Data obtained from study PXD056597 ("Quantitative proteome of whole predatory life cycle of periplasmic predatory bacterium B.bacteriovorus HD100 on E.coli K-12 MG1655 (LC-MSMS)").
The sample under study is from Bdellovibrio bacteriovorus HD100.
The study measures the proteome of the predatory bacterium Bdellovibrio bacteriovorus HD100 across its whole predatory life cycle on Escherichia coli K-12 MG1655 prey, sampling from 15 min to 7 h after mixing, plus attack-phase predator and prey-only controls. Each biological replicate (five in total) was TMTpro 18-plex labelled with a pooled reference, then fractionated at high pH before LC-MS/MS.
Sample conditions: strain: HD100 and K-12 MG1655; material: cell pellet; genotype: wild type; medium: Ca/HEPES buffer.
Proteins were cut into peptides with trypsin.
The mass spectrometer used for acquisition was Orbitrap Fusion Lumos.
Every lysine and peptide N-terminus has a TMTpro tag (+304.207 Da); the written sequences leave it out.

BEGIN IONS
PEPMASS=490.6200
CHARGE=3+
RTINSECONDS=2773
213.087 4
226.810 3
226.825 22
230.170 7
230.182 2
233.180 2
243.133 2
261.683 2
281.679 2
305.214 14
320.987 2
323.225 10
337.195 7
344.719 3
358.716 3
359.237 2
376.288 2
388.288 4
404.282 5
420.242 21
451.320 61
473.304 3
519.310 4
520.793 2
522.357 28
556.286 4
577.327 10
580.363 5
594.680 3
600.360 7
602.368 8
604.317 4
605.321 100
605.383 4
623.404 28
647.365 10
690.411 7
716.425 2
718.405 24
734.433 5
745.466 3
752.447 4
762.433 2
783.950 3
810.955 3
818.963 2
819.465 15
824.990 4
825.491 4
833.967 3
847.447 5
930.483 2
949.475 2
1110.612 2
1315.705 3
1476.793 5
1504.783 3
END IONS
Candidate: DANLETAK
Posterior probability: 0.99
Could also be: n/a
Mass error: -0.1 ppm
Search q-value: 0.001
Source protein: Putative alcohol dehydrogenase I (adh, Q6MJG4)
Protein positions: 199-206
Observed mass: 1468.838 Da
Ions assigned: 451.320 [y1], 522.357 [y2], 261.683 [y2^2], 623.404 [y3], 752.447 [y4], 420.242 [b1], 605.321 [b3], 718.405 [b4], 847.447 [b5], 734.433 [y4-H2O], 930.483 [b6-H2O], 577.327 [a3], 690.411 [a4], 243.133 [LE internal], 305.214 [intact tag]